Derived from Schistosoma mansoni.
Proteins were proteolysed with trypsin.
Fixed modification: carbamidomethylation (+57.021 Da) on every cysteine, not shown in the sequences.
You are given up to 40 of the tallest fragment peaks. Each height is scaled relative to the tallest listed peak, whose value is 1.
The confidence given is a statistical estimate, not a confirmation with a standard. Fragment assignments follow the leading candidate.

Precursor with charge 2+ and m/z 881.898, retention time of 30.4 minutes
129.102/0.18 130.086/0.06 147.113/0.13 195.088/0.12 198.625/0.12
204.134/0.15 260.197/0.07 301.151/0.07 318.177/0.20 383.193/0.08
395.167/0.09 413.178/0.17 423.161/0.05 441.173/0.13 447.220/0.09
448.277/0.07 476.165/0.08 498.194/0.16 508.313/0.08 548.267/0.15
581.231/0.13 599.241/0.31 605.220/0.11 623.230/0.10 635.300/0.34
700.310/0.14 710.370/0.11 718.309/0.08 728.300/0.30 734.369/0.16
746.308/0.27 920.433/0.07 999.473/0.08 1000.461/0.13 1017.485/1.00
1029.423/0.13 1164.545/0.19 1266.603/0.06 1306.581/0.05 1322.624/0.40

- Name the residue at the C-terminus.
  Lysine, written K.

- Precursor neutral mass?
  The calculation (m/z − 1.00728) × 2 returns 1761.781 Da.

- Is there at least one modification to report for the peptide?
  Modifications to report: none.

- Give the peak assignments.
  {"y10": 1017.485, "y13": 1322.624, "y6": 635.300, "b6": 599.241, "b7-H2O": 728.300, "b7": 746.308, "y3": 318.177, "y11": 1164.545, "y1-H2O": 129.102, "b8-H2O²⁺": 413.178, "b5": 498.194, "y7": 734.369, "y5": 548.267, "y2": 204.134, "y10-NH3": 1000.461, "b10": 1029.423, "b4": 441.173, "b6-H2O": 581.231, "y1": 147.113, "HG internal": 195.088, "y4": 447.220, "y10-H2O": 999.473, "PGEV internal": 383.193, "y3-NH3": 301.151, "y9": 920.433, "y1-NH3": 130.086, "b4-H2O": 423.161}

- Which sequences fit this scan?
  1. DSTHGTFPGEVSTENGK (99%)

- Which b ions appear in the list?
  b4, b5, b6, b7 and b10.

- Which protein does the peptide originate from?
  Glyceraldehyde-3-phosphate dehydrogenase (P20287), residues 50 to 66; it is shared, with other genes numbering 1.